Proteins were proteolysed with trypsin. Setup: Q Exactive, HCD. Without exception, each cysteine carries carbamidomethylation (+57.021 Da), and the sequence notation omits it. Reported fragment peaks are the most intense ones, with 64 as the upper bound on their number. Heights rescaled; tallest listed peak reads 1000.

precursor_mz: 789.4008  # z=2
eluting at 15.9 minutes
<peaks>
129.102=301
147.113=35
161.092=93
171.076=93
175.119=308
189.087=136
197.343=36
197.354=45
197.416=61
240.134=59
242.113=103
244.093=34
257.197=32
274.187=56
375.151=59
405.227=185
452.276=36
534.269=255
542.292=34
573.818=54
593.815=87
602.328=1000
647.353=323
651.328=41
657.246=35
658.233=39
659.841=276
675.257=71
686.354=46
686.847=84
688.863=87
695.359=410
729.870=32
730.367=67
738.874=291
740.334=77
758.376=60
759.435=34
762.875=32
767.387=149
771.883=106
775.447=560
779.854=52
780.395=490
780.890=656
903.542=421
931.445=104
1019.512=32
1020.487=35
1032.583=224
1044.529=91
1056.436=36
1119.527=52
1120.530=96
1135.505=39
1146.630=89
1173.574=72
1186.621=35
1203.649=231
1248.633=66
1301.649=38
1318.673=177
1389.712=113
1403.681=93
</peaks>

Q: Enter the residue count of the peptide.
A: Residue count: 14.

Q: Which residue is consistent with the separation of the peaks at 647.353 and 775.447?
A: Observed difference: 128.094. Matching residue: lysine (K). Residue mass: 128.095.

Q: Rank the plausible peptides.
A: TSADGNEKKIEMVR (confident)

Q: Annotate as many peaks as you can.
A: 602.328 (y(10) 2+), 780.890 (precursor-NH3 2+), 775.447 (y(6)), 780.395 (precursor-H2O 2+), 903.542 (y(7)), 695.359 (y(12) 2+), 647.353 (y(5)), 175.119 (y(1)), 738.874 (y(13) 2+), 659.841 (y(11) 2+), 534.269 (y(4)), 1203.649 (y(10)), 1032.583 (y(8)), 405.227 (y(3)), 1318.673 (y(11)), 189.087 (b(2)), 1389.712 (y(12)), 931.445 (b(9)), 242.113 (b(3)-H2O), 171.076 (b(2)-H2O), 1403.681 (b(13)), 161.092 (a(2)), 1044.529 (b(10)), 1146.630 (y(9)), 593.815 (y(10)-NH3 2+), 686.847 (y(12)-NH3 2+), 1173.574 (b(11)), 675.257 (b(7)), 730.367 (y(13)-NH3 2+), 375.151 (b(4)), 274.187 (y(2)), 573.818 (y(9) 2+), 686.354 (y(12)-H2O 2+), 651.328 (y(11)-NH3 2+), 658.233 (b(7)-NH3), 1301.649 (y(11)-NH3), 452.276 (y(7) 2+), 657.246 (b(7)-H2O), 1186.621 (y(10)-NH3), 244.093 (int. NE), 257.197 (int. KK), 729.870 (y(13)-H2O 2+)

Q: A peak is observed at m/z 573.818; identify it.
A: That's y(9) 2+ at m/z 573.818, in other words the last 9 residues (NEKKIEMVR), charge 2+.

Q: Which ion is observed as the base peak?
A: m/z 602.328 is labelled y(10) 2+, which refers to the last 10 residues (GNEKKIEMVR), charge 2+.

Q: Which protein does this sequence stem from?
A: 14-3-3 protein gamma (YWHAG, P61981), residues 70 to 83.